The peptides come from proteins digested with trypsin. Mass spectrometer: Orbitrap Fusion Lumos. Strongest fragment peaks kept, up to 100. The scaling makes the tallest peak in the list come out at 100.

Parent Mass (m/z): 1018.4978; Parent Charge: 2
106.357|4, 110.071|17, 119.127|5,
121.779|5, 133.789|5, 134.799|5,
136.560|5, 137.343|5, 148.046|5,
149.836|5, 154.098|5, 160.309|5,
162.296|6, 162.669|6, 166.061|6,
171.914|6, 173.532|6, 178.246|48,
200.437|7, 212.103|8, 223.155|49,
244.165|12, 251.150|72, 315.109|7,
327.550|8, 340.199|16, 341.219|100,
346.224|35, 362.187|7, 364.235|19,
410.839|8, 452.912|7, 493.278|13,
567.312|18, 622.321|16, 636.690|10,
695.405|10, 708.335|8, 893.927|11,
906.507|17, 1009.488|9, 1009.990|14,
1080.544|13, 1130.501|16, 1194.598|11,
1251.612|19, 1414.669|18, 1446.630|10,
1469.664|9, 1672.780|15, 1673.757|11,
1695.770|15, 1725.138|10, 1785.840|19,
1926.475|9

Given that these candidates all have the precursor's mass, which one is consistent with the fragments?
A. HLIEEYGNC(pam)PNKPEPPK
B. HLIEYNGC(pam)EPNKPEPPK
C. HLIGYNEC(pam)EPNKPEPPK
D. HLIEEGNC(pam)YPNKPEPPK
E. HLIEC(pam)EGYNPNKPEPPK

Choice A (HLIEEYGNC(pam)PNKPEPPK). Matches (b and y ions) = 18 for A, 13 for B, 12 for C, 15 for D and 13 for E.

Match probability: 90%
Marked peaks:
244.17  y2+
341.22  y3+
567.31  y5+
695.41  y6+
906.51  y8+
1080.54  y9+
1194.60  y10+
1251.61  y11+
1414.67  y12+
1672.78  y14+
1785.84  y15+
251.15  b2+
364.24  b3+
493.28  b4+
622.32  b5+
1130.50  b9+
1469.66  b12+
1695.77  b14+
346.22  b3-H2O+
223.16  a2+
1009.49  prec-H2O++
1009.99  prec-NH3++
212.10  internal PN
340.20  internal PNK
110.07  immonium H